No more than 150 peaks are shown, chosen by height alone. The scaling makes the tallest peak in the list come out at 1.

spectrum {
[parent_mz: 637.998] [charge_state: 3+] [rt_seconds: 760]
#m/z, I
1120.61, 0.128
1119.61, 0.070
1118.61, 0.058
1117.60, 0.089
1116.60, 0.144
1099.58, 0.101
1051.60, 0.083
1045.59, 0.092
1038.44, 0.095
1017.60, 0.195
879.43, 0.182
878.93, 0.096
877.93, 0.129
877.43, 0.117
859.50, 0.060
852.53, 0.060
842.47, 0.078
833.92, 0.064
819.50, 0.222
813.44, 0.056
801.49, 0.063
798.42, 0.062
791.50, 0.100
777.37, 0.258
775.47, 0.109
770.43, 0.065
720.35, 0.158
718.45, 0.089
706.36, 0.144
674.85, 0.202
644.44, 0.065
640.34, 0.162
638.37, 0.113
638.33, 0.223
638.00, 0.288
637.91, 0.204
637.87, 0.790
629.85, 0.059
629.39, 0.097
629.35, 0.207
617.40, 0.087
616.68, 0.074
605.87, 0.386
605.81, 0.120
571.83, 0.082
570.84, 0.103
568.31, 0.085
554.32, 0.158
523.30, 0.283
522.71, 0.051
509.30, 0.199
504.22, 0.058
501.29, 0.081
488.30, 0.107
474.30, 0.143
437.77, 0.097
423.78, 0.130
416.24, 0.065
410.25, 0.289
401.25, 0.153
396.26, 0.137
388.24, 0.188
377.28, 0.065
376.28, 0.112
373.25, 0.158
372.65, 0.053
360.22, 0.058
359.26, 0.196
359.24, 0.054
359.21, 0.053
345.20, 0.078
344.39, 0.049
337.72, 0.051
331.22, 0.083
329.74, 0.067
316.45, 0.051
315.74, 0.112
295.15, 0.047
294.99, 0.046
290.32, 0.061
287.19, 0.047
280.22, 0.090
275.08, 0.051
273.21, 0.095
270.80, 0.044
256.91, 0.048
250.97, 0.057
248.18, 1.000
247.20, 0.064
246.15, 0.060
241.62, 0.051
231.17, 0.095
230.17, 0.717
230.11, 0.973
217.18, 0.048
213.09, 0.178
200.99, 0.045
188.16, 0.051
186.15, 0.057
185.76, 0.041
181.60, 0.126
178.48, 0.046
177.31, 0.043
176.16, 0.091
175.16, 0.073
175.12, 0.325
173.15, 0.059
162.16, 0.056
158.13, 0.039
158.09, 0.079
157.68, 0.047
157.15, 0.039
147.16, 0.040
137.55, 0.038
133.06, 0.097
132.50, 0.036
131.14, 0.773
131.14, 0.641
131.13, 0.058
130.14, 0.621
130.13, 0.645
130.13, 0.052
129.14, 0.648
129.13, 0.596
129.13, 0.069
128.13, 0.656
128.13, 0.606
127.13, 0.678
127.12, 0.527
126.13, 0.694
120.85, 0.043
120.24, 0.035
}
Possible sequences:
  (tmt)-K(tmt)ASETC(cam)SGC(cam)NIAR (90%)
Modifications: a TMT 6/10/11-plex tag on the N-terminus, a TMT 6/10/11-plex tag on K1, carbamidomethylation on C6 and carbamidomethylation on C9
Elemental formula: C71[13C]8H136N22[15N]2O26S2
Organism: Rattus norvegicus
Observed mass: 1910.972 Da
Stretches of unproven order: K1-A2, S7-G8
Annotated peaks:
- 175.12: y1
- 246.15: y2
- 359.24: y3
- 777.37: y7
- 1038.44: y9
- 329.74: b2²⁺
- 373.25: b3²⁺
- 437.77: b4²⁺
- 488.30: b5²⁺
- 568.31: b6²⁺
- 640.34: b8²⁺
- 720.35: b9²⁺
- 833.92: b11²⁺
- 158.09: y1-NH3
- 638.00: parent³⁺
- 230.17: whole tag
- 126.13: tag reporter
- 127.12: tag reporter
- 127.13: tag reporter
- 128.13: tag reporter
- 128.13: tag reporter
- 129.13: tag reporter
- 129.13: tag reporter
- 129.14: tag reporter
- 130.13: tag reporter
- 130.13: tag reporter
- 130.14: tag reporter
- 131.13: tag reporter
- 131.14: tag reporter
- 131.14: tag reporter
- 231.17: whole tag iso1
- 638.33: parent³⁺ iso1

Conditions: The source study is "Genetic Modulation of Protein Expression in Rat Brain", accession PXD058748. Organism of origin: Rattus norvegicus. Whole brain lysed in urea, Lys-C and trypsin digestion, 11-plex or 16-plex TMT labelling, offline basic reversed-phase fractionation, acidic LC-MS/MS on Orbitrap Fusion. Sample details: material: whole brain. The digest was prepared with trypsin. Spectra were acquired by HCD fragmentation; the instrument was Orbitrap Fusion.